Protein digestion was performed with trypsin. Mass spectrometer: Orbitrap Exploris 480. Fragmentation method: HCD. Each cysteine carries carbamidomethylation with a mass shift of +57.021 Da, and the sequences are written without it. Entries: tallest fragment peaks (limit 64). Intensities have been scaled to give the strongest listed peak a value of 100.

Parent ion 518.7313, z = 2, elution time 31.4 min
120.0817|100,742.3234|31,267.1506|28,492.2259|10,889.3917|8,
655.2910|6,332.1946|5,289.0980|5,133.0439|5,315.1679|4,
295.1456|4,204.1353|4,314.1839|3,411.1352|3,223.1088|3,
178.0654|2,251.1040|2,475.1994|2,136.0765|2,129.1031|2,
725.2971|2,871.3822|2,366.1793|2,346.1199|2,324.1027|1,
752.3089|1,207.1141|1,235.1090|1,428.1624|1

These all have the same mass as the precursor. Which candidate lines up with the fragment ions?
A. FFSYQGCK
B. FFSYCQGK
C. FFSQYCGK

FFSYCQGK, option B. Compare the matched b and y ions: 5 for A, 7 for B and 5 for C.

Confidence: confident
Marked peaks:
mz,ion
120.0817,Imm-F
129.1031,y1-H2O+
133.0439,Imm-C(cam)
136.0765,Imm-Y
204.1353,y2+
207.1141,int(FS-CO)
223.1088,int(SY-CO)
235.1090,int(FS)
251.1040,int(SY)
267.1506,a2+
289.0980,int(CQ)
295.1456,b2+
314.1839,y3-H2O+
315.1679,y3-NH3+
324.1027,int(YC)
332.1946,y3+
346.1199,int(CQG)
411.1352,int(SYC)
475.1994,y4-NH3+
492.2259,y4+
655.2910,y5+
725.2971,y6-NH3+
742.3234,y6+
871.3822,y7-H2O+
889.3917,y7+